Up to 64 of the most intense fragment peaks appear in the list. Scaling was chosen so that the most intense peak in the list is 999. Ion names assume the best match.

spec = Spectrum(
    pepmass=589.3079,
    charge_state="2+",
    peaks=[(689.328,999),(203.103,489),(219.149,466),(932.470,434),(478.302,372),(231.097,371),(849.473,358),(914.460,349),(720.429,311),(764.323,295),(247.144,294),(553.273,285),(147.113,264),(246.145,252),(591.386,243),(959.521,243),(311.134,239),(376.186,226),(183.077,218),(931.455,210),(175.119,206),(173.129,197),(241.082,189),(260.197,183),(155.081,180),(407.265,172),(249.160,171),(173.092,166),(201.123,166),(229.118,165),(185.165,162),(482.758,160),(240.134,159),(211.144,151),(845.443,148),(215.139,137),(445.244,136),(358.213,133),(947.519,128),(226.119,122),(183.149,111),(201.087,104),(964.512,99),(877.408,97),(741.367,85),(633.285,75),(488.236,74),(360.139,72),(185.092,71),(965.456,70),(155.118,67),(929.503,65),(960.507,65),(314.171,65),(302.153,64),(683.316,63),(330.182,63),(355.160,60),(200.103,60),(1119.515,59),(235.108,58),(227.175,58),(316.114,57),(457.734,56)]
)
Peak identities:
147.113,y1
173.092,a2
183.077,b2-H2O
201.087,b2
260.197,y2
311.134,b3-H2O
314.171,int. EIA
407.265,y3
478.302,y4
591.386,y5
720.429,y6
849.473,y7
959.521,y8-H2O
960.507,y8-NH3
Possible sequences:
1) EAQEEIAFLK - 0.99
PTMs: none
Elemental formula: C53H84N12O18
Theoretical neutral mass: 1176.6027 Da
Precursor mass error: -1.2 ppm
Backbone bonds with an ion: 8 of 9
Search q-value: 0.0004
Species: Mus musculus

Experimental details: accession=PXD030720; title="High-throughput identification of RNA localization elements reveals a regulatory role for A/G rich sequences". The sample material stems from Mus musculus. Experimental condition: material: RNA pull-down eluate from differentiated neuronal cell lysate; extract: desthiobiotinylated RNA affinity purification. The proteins had been digested by trypsin. Measurements were performed with Q Exactive HF as the instrument. Multiply charged fragments may be listed at their singly charged m/z, since the data were charge-deconvoluted.